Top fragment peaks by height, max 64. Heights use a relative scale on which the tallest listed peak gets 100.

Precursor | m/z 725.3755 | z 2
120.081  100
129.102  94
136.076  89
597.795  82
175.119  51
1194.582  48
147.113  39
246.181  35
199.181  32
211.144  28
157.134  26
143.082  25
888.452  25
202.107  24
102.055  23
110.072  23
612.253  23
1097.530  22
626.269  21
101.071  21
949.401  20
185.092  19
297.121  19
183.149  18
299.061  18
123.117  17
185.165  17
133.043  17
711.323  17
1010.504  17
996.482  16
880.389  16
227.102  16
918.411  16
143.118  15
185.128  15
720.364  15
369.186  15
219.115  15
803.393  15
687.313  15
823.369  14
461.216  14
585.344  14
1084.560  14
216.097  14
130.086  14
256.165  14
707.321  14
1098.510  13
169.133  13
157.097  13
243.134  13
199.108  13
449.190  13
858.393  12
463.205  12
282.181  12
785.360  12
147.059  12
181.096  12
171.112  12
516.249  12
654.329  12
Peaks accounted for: 147.113 is y1 | 246.181 is y2 | 1010.504 is y8 | 1097.530 is y9 | 1194.582 is y10 | 597.795 is y10^2 | 143.082 is b2 | 256.165 is b3 | 129.102 is y1-H2O | 130.086 is y1-NH3 | 282.181 is int ALP | 687.313 is int PSTC[+57.0215]QI | 101.071 is imm Q | 120.081 is imm F | 133.043 is imm C(cam)
Best hit: AALPSTC[+57.0215]QIFDVK (confident, 99%)
Modifications: carbamidomethylation on C7
Bond coverage: 6 of 12
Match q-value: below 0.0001
Protein: 30S ribosomal protein S18 (Esi_0047_0095, D7G2B0)
Taxon: Ectocarpus siliculosus
Observed mass: 1448.736 Da
Order not fixed by the main ion series: T6-D11

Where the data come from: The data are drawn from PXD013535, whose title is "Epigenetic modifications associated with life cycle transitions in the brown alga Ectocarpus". The sample was taken from Ectocarpus siliculosus. Sample conditions: strain: Ec32; material: histones from isolated nuclei; extract: acid-extracted histones, SDS-PAGE gel band, protease digest. Peptides were generated by digestion with trypsin. Fragmentation by HCD; spectra measured on Q Exactive HF-X.